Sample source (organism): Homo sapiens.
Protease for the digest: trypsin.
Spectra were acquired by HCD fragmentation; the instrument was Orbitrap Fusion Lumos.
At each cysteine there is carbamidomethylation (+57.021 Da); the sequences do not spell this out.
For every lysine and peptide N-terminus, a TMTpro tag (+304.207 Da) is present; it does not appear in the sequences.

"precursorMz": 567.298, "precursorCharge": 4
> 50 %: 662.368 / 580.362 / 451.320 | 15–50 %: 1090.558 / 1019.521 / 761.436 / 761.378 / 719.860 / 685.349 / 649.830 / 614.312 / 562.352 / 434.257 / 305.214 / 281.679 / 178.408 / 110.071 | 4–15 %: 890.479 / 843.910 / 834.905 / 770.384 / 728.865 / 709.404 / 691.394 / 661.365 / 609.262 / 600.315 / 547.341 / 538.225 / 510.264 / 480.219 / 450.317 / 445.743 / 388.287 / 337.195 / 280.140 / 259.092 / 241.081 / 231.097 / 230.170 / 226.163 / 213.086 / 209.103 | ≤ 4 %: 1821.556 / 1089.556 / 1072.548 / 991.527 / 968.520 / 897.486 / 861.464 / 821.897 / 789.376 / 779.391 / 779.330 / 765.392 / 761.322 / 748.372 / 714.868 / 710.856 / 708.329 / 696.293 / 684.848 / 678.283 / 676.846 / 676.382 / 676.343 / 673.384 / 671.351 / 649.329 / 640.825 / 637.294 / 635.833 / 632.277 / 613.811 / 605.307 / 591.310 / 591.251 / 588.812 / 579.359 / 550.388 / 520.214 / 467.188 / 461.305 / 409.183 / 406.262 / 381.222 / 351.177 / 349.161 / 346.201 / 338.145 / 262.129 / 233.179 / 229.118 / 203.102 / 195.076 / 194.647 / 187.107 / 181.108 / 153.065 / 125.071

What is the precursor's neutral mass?
First m/z − 1.00728, then × 4: 2265.163 Da.

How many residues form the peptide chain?
Its length is 15 residues.

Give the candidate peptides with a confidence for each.
ELDVEEAHAASTEEK (prob. 0.99)

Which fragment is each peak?
immonium H (110.071) | internal AH-CO (181.108) | internal TE-CO (203.102) | internal AH (209.103) | internal TE-H2O (213.086) | y1++ (226.163) | internal LD (229.118) | internal TE (231.097) | internal EE-H2O (241.081) | internal EE (259.092) | internal AHA (280.140) | y2-H2O++ (281.679) | cleaved tag (305.214) | internal EAH (338.145) | y3-H2O++ (346.201) | internal AHAA (351.177) | a1 (406.262) | internal EAHA (409.183) | b1 (434.257) | y1 (451.320) | internal EEAH (467.188) | b2 (547.341) | y2-H2O (562.352) | y2 (580.362) | y8++ (588.812) | b8-H2O++ (605.307) | b8++ (614.312) | b9-H2O++ (640.825) | b9++ (649.830) | b3 (662.368) | b10-H2O++ (676.343) | b10-H2O++ isotope (676.846) | b10++ (685.349) | y3-H2O (691.394) | y3 (709.404) | b11-H2O++ (719.860) | b11++ (728.865) | b4 (761.436) | b12-H2O++ (770.384) | b12++ (779.391) | b13-H2O++ (834.905) | b13++ (843.910) | b5 (890.479) | y5 (897.486) | y6 (968.520) | a6 (991.527) | b6 (1019.521) | b7-H2O (1072.548) | b7 (1090.558)